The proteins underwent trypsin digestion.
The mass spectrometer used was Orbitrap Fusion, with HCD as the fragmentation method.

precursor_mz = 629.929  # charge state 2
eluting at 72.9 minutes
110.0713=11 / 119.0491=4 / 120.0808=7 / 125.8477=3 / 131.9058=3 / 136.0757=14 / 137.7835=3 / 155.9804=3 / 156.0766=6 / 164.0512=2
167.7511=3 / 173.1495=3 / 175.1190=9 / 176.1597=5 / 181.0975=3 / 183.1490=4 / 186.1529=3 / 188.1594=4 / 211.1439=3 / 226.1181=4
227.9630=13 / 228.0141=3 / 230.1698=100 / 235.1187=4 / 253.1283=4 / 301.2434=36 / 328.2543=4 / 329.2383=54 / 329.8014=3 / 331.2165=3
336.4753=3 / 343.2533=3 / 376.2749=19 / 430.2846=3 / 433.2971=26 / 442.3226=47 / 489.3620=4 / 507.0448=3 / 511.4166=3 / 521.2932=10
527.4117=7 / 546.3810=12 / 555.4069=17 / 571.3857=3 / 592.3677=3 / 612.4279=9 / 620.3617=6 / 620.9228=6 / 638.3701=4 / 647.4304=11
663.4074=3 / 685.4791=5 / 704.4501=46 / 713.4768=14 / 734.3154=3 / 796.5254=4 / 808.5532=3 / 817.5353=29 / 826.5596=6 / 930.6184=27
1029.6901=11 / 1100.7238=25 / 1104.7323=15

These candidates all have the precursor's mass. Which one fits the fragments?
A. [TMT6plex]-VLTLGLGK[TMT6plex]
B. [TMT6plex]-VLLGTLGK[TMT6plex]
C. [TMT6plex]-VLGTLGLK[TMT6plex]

[TMT6plex]-VLLGTLGK[TMT6plex], option B. Number of matched b and y ions: 9 for A, 13 for B and 8 for C.

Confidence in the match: very strong, 99%
Identified fragments: [(376.2749, "y1"), (433.2971, "y2"), (546.3810, "y3"), (647.4304, "y4"), (704.4501, "y5"), (817.5353, "y6"), (930.6184, "y7"), (329.2383, "b1"), (442.3226, "b2"), (555.4069, "b3"), (612.4279, "b4"), (713.4768, "b5"), (826.5596, "b6"), (808.5532, "b6-H2O"), (301.2434, "a1"), (527.4117, "a3"), (685.4791, "a5"), (620.9228, "precursor-H2O(2+)"), (230.1698, "tag ion")]